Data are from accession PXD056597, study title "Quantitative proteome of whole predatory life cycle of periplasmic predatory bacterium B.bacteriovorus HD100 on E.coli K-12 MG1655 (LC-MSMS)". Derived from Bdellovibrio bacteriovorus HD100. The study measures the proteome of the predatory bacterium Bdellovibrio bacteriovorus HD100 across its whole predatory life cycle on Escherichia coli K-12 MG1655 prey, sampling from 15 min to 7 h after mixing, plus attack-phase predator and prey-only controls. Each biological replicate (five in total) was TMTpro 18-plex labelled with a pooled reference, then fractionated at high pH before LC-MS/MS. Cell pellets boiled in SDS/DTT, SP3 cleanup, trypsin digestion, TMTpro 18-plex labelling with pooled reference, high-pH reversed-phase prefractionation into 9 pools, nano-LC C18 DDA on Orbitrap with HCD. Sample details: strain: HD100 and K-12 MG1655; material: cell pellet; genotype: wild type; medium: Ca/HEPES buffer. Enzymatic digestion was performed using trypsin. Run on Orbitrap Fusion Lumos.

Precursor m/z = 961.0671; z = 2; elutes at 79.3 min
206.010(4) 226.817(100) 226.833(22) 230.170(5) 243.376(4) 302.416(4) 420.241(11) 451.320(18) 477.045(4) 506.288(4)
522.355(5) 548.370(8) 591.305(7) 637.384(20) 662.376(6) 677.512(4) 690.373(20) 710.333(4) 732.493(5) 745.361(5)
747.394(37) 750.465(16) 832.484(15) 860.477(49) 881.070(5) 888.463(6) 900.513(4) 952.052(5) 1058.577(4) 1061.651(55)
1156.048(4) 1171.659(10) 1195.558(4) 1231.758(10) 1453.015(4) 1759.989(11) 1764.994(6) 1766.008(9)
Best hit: (tmtpro)-DNGVGIPTILGEK(tmtpro)
Confidence: 99%
Modifications: a TMTpro tag on the N-terminus and a TMTpro tag on K13 | Elemental formula: C73[13C]14H147N17[15N]4O26 | Matched intensity: 56% | Bonds covered: 9 of 12 | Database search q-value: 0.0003 | Neutral mass: 1920.120 Da | Stretches of unproven order: N2-G3, P7-T8, G11-E12
What each peak is:
451.320: y(1)
637.384: y(3)
750.465: y(4)
1061.651: y(7)
1231.758: y(9)
420.241: b(1)
591.305: b(3)
690.373: b(4)
747.394: b(5)
860.477: b(6)
1058.577: b(8)
1171.659: b(9)
506.288: a(2)
662.376: a(4)
832.484: a(6)
952.052: precursor-H2O++